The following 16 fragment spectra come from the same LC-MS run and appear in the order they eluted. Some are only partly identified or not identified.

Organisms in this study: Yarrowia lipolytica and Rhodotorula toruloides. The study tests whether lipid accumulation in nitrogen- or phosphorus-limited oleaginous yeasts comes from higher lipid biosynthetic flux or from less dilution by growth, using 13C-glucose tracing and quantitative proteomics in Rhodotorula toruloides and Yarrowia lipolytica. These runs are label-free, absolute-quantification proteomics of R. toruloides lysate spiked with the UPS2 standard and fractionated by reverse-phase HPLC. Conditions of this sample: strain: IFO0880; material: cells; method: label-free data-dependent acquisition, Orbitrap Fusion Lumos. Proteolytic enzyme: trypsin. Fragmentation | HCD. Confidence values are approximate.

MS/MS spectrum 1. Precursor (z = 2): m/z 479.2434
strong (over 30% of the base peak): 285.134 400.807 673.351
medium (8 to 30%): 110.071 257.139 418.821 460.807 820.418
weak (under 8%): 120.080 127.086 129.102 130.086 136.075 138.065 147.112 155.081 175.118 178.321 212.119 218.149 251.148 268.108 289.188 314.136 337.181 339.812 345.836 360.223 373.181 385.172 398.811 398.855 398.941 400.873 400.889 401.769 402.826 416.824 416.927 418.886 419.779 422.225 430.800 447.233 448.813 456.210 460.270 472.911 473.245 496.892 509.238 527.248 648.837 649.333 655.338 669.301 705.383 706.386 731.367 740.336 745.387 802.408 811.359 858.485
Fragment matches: y1 +K 147.112 | y2 +A 218.149 | y3 +A 289.188 | y4 +A 360.223 | y7 +PSE 673.351 | y7²⁺ 337.181 | y8 +F 820.418 | b2 +HF 285.134 | b6 669.301 | b7 +A 740.336 | y1-H2O 129.102 | y1-NH3 130.086 | y7-H2O 655.338 | y8-H2O 802.408 | a2 257.139 | internal-PSE 314.136 | internal-PSEA 385.172 | internal-PSEAA 456.210 | internal-PSEAAA 527.248 | imm. H 110.071 | imm. F 120.080
Proposed peptide: HFPSEAAAK
Chance of being right: 99%
Molecular formula: C43H64N12O13; Intensity explained: 47%; Observed mass: 956.472 Da; Residues whose order the peaks leave open: P3-E5

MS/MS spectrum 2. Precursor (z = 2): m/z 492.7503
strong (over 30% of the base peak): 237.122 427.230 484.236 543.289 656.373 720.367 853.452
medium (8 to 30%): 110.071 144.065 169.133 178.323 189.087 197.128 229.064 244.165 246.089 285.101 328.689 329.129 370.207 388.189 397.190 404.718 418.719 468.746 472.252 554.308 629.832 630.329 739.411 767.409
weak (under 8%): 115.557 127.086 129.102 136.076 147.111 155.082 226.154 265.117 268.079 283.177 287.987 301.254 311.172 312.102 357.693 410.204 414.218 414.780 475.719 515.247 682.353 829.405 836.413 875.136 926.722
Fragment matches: y1 +K 147.111 | y2 +P 244.165 | y4 +NN 472.252 | y5 +A 543.289 | y6 +I 656.373 | y6²⁺ 328.689 | y7 +T[Dehydrated] 739.411 | y7²⁺ 370.207 | y8 +N 853.452 | y8²⁺ 427.230 | b2 +MN 246.089 | b3 +T[Dehydrated] 329.129 | y1-H2O 129.102 | y2-H2O 226.154 | y8-NH3²⁺ 418.719 | b2-NH3 229.064 | b3-NH3 312.102 | parent-NH3²⁺ 484.236 | internal-T[Dehydrated]I-CO 169.133 | internal-T[Dehydrated]I 197.128 | internal-NT[Dehydrated]I 311.172
Proposed peptide: MNT[Dehydrated]IANNPK
Chance of being right: 90%
Molecular formula: C41H69N13O13S; Intensity explained: 62%; Observed mass: 983.486 Da; Residues whose order the peaks leave open: none

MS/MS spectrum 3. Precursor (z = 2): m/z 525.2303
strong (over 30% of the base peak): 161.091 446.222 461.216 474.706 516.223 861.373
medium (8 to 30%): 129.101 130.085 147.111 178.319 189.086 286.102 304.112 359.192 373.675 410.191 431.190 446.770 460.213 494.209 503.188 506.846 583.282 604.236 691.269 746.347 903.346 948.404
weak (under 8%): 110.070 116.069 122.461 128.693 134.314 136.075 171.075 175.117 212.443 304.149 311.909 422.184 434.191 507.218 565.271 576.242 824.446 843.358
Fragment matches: y1 +K 147.111 | y3 +PD 359.192 | y4 +S 446.222 | y5 +H 583.282 | y6 +Y 746.347 | y6²⁺ 373.675 | y7 +D 861.373 | y7²⁺ 431.190 | y8 +S 948.404 | y8²⁺ 474.706 | b2 +TS 189.086 | b3 +D 304.112 | b5 +YH 604.236 | b6 +S 691.269 | b8 +PD 903.346 | y1-H2O 129.101 | y1-NH3 130.085 | y5-H2O 565.271 | y7-H2O 843.358 | y7-H2O²⁺ 422.184 | b2-H2O 171.075 | b3-H2O 286.102 | a2 161.091 | a5 576.242 | parent-H2O²⁺ 516.223 | internal-SDYH 503.188 | imm. H 110.070 | imm. Y 136.075
Proposed peptide: TSDYHSPDK
Chance of being right: 99%
Molecular formula: C44H64N12O18; Intensity explained: 72%; Observed mass: 1048.446 Da; Residues whose order the peaks leave open: P7-D8

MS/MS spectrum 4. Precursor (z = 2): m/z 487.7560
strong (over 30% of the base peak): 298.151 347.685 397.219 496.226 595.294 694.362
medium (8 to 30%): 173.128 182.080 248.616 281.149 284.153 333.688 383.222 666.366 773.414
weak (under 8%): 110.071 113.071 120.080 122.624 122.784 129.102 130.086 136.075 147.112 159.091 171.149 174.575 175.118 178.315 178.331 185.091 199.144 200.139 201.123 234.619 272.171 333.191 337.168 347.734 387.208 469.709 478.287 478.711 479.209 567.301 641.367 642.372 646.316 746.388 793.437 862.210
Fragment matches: y1 +Y 182.080 | y2 +V 281.149 | b4 496.226 | b4²⁺ 248.616 | b5 +V 595.294 | b5²⁺ 298.151 | b6 +V 694.362 | b6²⁺ 347.685 | b7 +V 793.437 | b7²⁺ 397.219 | a5 567.301 | a6 666.366 | internal-VV-CO 171.149 | internal-VV 199.144 | imm. H 110.071 | imm. Y 136.075
Proposed peptide: RDSHVVVY
Chance of being right: 90%
Molecular formula: C43H67N13O13; Intensity explained: 73%; Observed mass: 973.497 Da; Residues whose order the peaks leave open: R1-H4

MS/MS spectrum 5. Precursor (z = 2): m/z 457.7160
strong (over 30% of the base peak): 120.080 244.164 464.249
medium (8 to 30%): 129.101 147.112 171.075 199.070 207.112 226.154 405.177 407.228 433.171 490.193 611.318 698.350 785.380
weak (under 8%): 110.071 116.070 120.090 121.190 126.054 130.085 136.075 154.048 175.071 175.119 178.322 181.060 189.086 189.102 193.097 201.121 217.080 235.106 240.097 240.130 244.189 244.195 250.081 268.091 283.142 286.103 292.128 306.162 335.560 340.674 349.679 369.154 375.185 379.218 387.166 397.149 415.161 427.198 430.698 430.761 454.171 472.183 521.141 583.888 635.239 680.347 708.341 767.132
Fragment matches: y1 +K 147.112 | y2 +P 244.164 | y3 +Y 407.228 | y4 +G 464.249 | y5 +F 611.318 | y5²⁺ 306.162 | y6 +S 698.350 | y6²⁺ 349.679 | y7 +S 785.380 | b2 +ES 217.080 | y1-H2O 129.101 | y1-NH3 130.085 | y2-H2O 226.154 | y6-H2O²⁺ 340.674 | b2-H2O 199.070 | b3-H2O 286.103 | b4-H2O 433.171 | b5-H2O 490.193 | a2 189.086 | internal-SS 175.071 | internal-SF-CO 207.112 | internal-SF 235.106 | internal-SFG 292.128 | imm. F 120.080 | imm. Y 136.075
Proposed peptide: ESSFGYPK
Chance of being right: 99%
Molecular formula: C42H59N9O14; Intensity explained: 78%; Observed mass: 913.417 Da; Residues whose order the peaks leave open: none

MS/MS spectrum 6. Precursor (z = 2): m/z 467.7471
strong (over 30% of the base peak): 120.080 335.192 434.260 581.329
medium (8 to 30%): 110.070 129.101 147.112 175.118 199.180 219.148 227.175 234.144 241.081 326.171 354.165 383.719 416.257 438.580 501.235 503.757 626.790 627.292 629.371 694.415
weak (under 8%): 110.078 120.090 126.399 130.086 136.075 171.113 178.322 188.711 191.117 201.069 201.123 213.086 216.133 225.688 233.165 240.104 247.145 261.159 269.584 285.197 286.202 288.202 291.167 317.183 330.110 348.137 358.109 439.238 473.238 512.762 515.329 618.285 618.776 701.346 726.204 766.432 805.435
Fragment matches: y1 +K 147.112 | y2 +S 234.144 | y3 +T 335.192 | y4 +V 434.260 | y5 +F 581.329 | y5²⁺ 291.167 | y6 +I 694.415 | y7 +E[Dehydrated] 805.435 | b2 +EE[Dehydrated] 241.081 | b3 +I 354.165 | b4 +F 501.235 | b6 +VT 701.346 | y1-H2O 129.101 | y1-NH3 130.086 | y2-H2O 216.133 | y3-H2O 317.183 | a2 213.086 | a3 326.171 | a4 473.238 | internal-VT 201.123 | internal-FV-CO 219.148 | internal-IF-CO 233.165 | internal-FV 247.145 | internal-IF 261.159 | imm. F 120.080
Proposed peptide: EE[Dehydrated]IFVTSK
Chance of being right: 50%
Close rivals: E[Dehydrated]EIFVTSK, probability 40%
The peaks do not settle the modification site.
Observed mass: 933.480 Da

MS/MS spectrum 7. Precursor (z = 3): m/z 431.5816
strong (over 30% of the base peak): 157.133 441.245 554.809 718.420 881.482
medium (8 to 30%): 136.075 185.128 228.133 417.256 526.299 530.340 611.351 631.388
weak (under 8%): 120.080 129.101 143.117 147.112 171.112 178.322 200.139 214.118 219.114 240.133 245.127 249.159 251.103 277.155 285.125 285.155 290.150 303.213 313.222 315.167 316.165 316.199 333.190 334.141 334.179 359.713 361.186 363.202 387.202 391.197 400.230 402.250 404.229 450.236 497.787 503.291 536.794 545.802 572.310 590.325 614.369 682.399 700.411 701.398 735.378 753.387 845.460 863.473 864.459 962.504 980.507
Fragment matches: y1 +K 147.112 | y2 +R 303.213 | y3 +N 417.256 | y4 +L 530.340 | y5 +T 631.388 | y5²⁺ 316.199 | y6 +S 718.420 | y6²⁺ 359.713 | y7 +Y 881.482 | y7²⁺ 441.245 | y8²⁺ +I 497.787 | y9²⁺ +G 526.299 | y10²⁺ +G 554.809 | y11²⁺ +L 611.351 | b2 +AL 185.128 | y1-H2O 129.101 | y3-NH3 400.230 | y6-H2O 700.411 | y6-NH3 701.398 | y7-H2O 863.473 | y7-NH3 864.459 | y10-H2O²⁺ 545.802 | a2 157.133 | internal-LG-CO 143.117 | internal-LG 171.112 | internal-LN-CO 200.139 | internal-LN 228.133 | internal-IY-CO 249.159 | internal-YS 251.103 | internal-IY 277.155 | internal-GGIY 391.197 | imm. Y 136.075
Proposed peptide: ALGGIYSTLNRK
Chance of being right: 99%
Molecular formula: C57H97N17O17; Intensity explained: 85%; Observed mass: 1291.723 Da; Residues whose order the peaks leave open: none

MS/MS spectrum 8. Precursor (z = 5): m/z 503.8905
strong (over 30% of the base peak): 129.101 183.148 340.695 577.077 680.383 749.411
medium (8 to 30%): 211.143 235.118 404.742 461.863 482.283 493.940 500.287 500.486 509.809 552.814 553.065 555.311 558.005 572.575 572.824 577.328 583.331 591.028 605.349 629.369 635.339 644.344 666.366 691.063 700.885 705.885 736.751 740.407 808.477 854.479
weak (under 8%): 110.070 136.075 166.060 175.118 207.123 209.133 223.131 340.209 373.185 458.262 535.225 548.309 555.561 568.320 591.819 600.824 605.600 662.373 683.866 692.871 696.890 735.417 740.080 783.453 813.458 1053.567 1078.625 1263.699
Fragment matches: y1 +R 175.118 | y4 +GHI 482.283 | y5 +T 583.331 | y6 +P 680.383 | y6²⁺ 340.695 | y7 +K 808.477 | y7²⁺ 404.742 | y9²⁺ +PI 509.809 | y9³⁺ 340.209 | y15³⁺ 558.005 | y16³⁺ +V 591.028 | y17³⁺ +D 629.369 | y19³⁺ +GQ 691.063 | y20³⁺ +H 736.751 | y21⁵⁺ +P 461.863 | b2 +PL 211.143 | b4²⁺ +PH 223.131 | b7²⁺ +GQD 373.185 | b12²⁺ 662.373 | b14²⁺ +SS 749.411 | b16²⁺ +PI 854.479 | b10-H2O²⁺ 548.309 | b13-H2O²⁺ 696.890 | b14-H2O²⁺ 740.407 | a2 183.148 | parent-H2O⁵⁺ 500.287 | parent-NH3⁵⁺ 500.486 | internal-PH-CO 207.123 | internal-PH 235.118 | internal-PHGQD 535.225 | imm. H 110.070
Proposed peptide: PLPHGQDVIRPLSSPIKPTGHIR
Chance of being right: 99%
Molecular formula: C113H187N35O30; Intensity explained: 56%; Observed mass: 2514.416 Da; Residues whose order the peaks leave open: P1-L2, G5-Q6, I9-L12, P15-I16, G20-I22

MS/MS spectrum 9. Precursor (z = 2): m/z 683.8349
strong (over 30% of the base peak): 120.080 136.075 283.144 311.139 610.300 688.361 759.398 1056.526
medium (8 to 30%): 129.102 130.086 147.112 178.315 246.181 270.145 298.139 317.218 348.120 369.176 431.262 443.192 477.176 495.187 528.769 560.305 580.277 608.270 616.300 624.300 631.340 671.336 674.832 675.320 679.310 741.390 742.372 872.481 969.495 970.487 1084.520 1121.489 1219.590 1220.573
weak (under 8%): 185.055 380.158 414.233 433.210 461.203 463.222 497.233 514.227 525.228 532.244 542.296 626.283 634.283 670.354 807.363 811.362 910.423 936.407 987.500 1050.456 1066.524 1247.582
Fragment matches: y1 +K 147.112 | y2 +V 246.181 | y3 +A 317.218 | y4 +N 431.262 | y5 +E 560.305 | y6 +A 631.340 | y7 +G 688.361 | y8 +A 759.398 | y9 +L 872.481 | y10 +D 987.500 | y11 +S[Dehydrated] 1056.526 | y11²⁺ 528.769 | y12 +Y 1219.590 | y12²⁺ 610.300 | b2 +FY 311.139 | b3 +S[Dehydrated] 380.158 | b4 +D 495.187 | b5 +L 608.270 | b6 +A 679.310 | b8 +GA 807.363 | b9 +E 936.407 | b10 +N 1050.456 | b11 +A 1121.489 | y1-H2O 129.102 | y1-NH3 130.086 | y4-NH3 414.233 | y5-H2O 542.296 | y7-H2O 670.354 | y7-NH3 671.336 | y8-H2O 741.390 | y8-NH3 742.372 | y10-H2O 969.495 | y10-NH3 970.487 | b4-H2O 477.176 | a2 283.144 | a5 580.277 | parent-H2O²⁺ 674.832 | parent-NH3²⁺ 675.320 | internal-S[Dehydrated]D 185.055 | internal-S[Dehydrated]DL 298.139 | internal-YS[Dehydrated]D 348.120 | internal-S[Dehydrated]DLA 369.176 | internal-YS[Dehydrated]DL 461.203 | imm. F 120.080 | imm. Y 136.075
Proposed peptide: FYS[Dehydrated]DLAGAENAVK
Chance of being right: 45%
Close rivals: FYSD[Dehydrated]LAGAENAVK, probability 45%
The peaks do not settle the modification site.
Observed mass: 1365.655 Da

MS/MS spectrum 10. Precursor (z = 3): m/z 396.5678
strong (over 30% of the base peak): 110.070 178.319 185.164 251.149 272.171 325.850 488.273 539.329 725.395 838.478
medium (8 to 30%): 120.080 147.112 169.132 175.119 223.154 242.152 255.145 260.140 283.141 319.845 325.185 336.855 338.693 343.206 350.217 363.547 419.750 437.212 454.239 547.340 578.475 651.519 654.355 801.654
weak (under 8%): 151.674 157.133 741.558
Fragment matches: y1 +R 175.119 | y2 +P 272.171 | y3 +A 343.206 | y5 +LT[Dehydrated] 539.329 | y6 +D 654.355 | y7 +A 725.395 | y8 +L 838.478 | y8²⁺ 419.750 | y9²⁺ +H 488.273 | y9³⁺ 325.850 | y10³⁺ +L 363.547 | b3 +VLH 350.217 | b6²⁺ +LAD 325.185 | y2-NH3 255.145 | a2 185.164 | internal-LH-CO 223.154 | internal-LH 251.149 | internal-HLAD 437.212 | imm. H 110.070
Proposed peptide: VLHLADLT[Dehydrated]APR
Chance of being right: 85%
Close rivals: other, probability 15%
Molecular formula: C54H90N16O14; Intensity explained: 74%; Observed mass: 1186.682 Da; Residues whose order the peaks leave open: L7-T8

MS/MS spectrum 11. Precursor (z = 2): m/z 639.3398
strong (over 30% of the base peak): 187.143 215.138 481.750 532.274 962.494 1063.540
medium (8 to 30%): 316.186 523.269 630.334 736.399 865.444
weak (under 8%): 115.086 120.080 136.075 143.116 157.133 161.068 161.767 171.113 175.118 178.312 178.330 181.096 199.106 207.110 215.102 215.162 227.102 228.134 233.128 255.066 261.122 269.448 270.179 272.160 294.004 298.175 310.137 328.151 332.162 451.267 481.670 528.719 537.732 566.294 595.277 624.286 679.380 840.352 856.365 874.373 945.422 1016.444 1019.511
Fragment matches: y1 +R 175.118 | y3 +YL 451.267 | y4 +D 566.294 | y5 +I 679.380 | y6 +G 736.399 | y7 +E 865.444 | y8 +P 962.494 | y8²⁺ 481.750 | y9 +T 1063.540 | y9²⁺ 532.274 | b2 +TL 215.138 | b3 +T 316.186 | y9-H2O²⁺ 523.269 | b3-H2O 298.175 | a2 187.143 | parent-H2O²⁺ 630.334 | internal-GI-CO 143.116 | internal-GI 171.113 | internal-TP-H2O 181.096 | internal-TP 199.106 | internal-PE 227.102 | internal-TPE-H2O 310.137 | internal-TPE 328.151 | imm. Y 136.075
Proposed peptide: TLTPEGIDYLR
Chance of being right: 99%
Molecular formula: C57H92N14O19; Intensity explained: 86%; Observed mass: 1276.665 Da; Residues whose order the peaks leave open: T1-L2, Y9-L10

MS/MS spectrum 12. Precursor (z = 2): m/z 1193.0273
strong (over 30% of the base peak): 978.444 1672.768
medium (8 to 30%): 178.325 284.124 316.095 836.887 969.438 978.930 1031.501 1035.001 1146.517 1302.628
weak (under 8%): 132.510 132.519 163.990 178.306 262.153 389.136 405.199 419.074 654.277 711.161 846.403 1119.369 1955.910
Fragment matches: y2 +SR 262.153 | y7 846.403 | y9 +GQ 1031.501 | y10 +D 1146.517 | y12 +GV 1302.628 | y16 1672.768 | y16²⁺ 836.887 | y19 +PGE 1955.910 | y19²⁺ 978.444 | y20²⁺ +I 1035.001 | b2 +SC[Nethylmaleimide] 316.095 | y19-H2O²⁺ 969.438 | internal-PGE 284.124
Proposed peptide: SC[Nethylmaleimide]IPGEPSADGVDGQATAC[Nethylmaleimide]ISR at M+1
Chance of being right: 90%
Molecular formula: C97H154N28O38S2; Intensity explained: 75%; Observed mass: 2384.040 Da (M+1 peak); Residues whose order the peaks leave open: S1-C2, P4-E6, P7-D10, G11-V12, G14-Q15, A16-I20, S21-R22

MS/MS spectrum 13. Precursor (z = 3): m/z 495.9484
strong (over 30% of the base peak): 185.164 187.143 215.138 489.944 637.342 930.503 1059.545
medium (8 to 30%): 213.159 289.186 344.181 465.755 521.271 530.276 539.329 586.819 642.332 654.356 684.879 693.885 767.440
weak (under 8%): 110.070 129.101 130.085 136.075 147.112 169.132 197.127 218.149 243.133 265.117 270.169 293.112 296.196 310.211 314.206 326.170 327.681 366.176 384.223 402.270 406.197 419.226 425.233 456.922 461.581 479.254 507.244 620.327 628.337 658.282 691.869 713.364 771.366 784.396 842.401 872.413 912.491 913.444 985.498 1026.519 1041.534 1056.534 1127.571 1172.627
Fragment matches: y1 +K 147.112 | y2 +A 218.149 | y3 +A 289.186 | y4 +I 402.270 | y5 +H 539.329 | y5²⁺ 270.169 | y6 +D 654.356 | y6²⁺ 327.681 | y7 +L 767.440 | y7²⁺ 384.223 | y8 +Y 930.503 | y8²⁺ 465.755 | y9 +E 1059.545 | y9²⁺ 530.276 | y10 +L 1172.627 | y10²⁺ 586.819 | y11²⁺ +T 637.342 | y11³⁺ 425.233 | y12²⁺ +L 693.885 | b2 +VL 213.159 | b3 +T 314.206 | y1-H2O 129.101 | y1-NH3 130.085 | y8-H2O 912.491 | y9-H2O 1041.534 | y9-H2O²⁺ 521.271 | y11-H2O²⁺ 628.337 | y12-H2O²⁺ 684.879 | b3-H2O 296.196 | a2 185.164 | parent-H2O³⁺ 489.944 | internal-LT-CO 187.143 | internal-LT-H2O 197.127 | internal-LT 215.138 | internal-LE 243.133 | internal-EY-CO 265.117 | internal-EY 293.112 | internal-TLE-H2O 326.170 | internal-TLE 344.181 | internal-LDH 366.176 | internal-LEY 406.197 | internal-TLEY 507.244 | imm. H 110.070 | imm. Y 136.075
Proposed peptide: VLTLEYLDHIAAK
Chance of being right: 99%
Molecular formula: C69H112N16O20; Intensity explained: 91%; Observed mass: 1484.823 Da; Residues whose order the peaks leave open: none

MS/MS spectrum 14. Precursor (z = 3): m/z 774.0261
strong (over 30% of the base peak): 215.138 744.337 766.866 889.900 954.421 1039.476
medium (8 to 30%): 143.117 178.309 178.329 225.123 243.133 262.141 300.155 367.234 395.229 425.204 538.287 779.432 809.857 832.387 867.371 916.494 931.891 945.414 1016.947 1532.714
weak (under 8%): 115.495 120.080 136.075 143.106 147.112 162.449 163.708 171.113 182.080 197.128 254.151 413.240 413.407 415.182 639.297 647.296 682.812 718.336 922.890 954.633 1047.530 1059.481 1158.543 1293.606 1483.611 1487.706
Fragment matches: y1 +K 147.112 | y2 +D 262.141 | y3 +Y 425.204 | y4 +I 538.287 | y7 +GAI 779.432 | y8 +H 916.494 | y9 +M 1047.530 | b2 +EL 243.133 | b3 +G 300.155 | b4 +I 413.240 | b2-H2O 225.123 | b4-H2O 395.229 | b6-H2O 639.297 | b9-H2O 954.421 | a2 215.138 | internal-GIED 415.182 | imm. Y 136.075
Proposed peptide: ELGIEDM[Oxidation]PAAC[Nethylmaleimide]MHGAIIYDK at M+2
Chance of being right: 85%
Close rivals: ELGIEDMPAAC[Nethylmaleimide]M[Oxidation]HGAIIYDK at M+2, probability 10%
The peaks do not settle the modification site.
Molecular formula: C100H156N24O33S3; Intensity explained: 34%; Observed mass: 2319.056 Da (M+2 peak); Residues whose order the peaks leave open: E1-L2, E5-C11, G14-I16

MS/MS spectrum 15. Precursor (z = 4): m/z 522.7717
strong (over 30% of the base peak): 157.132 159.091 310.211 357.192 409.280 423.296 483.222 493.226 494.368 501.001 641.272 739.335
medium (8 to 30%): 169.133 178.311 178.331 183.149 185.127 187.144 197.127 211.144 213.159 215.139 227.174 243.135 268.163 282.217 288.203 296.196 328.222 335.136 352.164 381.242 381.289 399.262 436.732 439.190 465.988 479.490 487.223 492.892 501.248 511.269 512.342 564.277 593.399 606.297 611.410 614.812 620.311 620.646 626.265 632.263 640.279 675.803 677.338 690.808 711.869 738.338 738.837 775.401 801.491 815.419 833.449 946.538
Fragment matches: y2 +IR 288.203 | y6 775.401 | y7²⁺ +P 436.732 | y11²⁺ 641.272 | y12²⁺ +V 690.808 | y13²⁺ +P 739.335 | y13³⁺ 493.226 | b2 +AL 185.127 | b4 +TL 399.262 | b5 +L 512.342 | b6 +V 611.410 | y11-H2O²⁺ 632.263 | b3-H2O 268.163 | b6-H2O 593.399 | a2 157.132 | internal-VPV 296.196 | internal-LVP 310.211 | internal-LTL 328.222 | internal-LVPV 409.280 | internal-LLVP 423.296
Proposed peptide: ALTLLVPVGGELPSRDEIR and an iron(III) ion in place of three protons (+52.911 Da), position not fixed by the fragments
Chance of being right: 90%
Observed mass: 2087.058 Da

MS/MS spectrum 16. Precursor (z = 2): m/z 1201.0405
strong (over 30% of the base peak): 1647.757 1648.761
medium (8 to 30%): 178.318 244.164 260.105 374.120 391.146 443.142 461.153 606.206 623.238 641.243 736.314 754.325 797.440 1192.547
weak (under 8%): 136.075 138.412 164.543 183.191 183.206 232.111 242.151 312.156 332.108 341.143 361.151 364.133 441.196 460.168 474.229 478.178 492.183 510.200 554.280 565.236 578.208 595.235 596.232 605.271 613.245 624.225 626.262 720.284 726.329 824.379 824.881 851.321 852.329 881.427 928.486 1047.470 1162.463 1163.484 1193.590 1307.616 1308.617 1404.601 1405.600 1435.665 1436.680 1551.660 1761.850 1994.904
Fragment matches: y2 +PK 244.164 | y7 797.440 | y8 +M 928.486 | y11 +DTY 1307.616 | y12 +Q 1435.665 | y14 +PD 1647.757 | y14²⁺ 824.379 | b2 +QM 260.105 | b3 +M 391.146 | b4 +S 478.178 | b5 +Y 641.243 | b6 +I 754.325 | b3-NH3 374.120 | b4-H2O 460.168 | b4-NH3 461.153 | b5-H2O 623.238 | b6-H2O 736.314 | a2 232.111 | a5 613.245 | a6 726.329 | internal-PVD 312.156 | internal-PDQ 341.143 | internal-PVDE 441.196 | internal-PVDEI 554.280 | internal-PDQDTY 720.284 | imm. Y 136.075 | y14²⁺ M+1 824.881 | y11 M+1 1308.617 | y12 M+1 1436.680 | y14 M+1 1648.761
Proposed peptide: QMMSYIPDQDTYMPVDEIPK
Chance of being right: 99%
Molecular formula: C105H161N23O35S3; Intensity explained: 67%; Observed mass: 2400.066 Da; Residues whose order the peaks leave open: Q1-M2, P7-D8, D10-Y12, P14-I18, P19-K20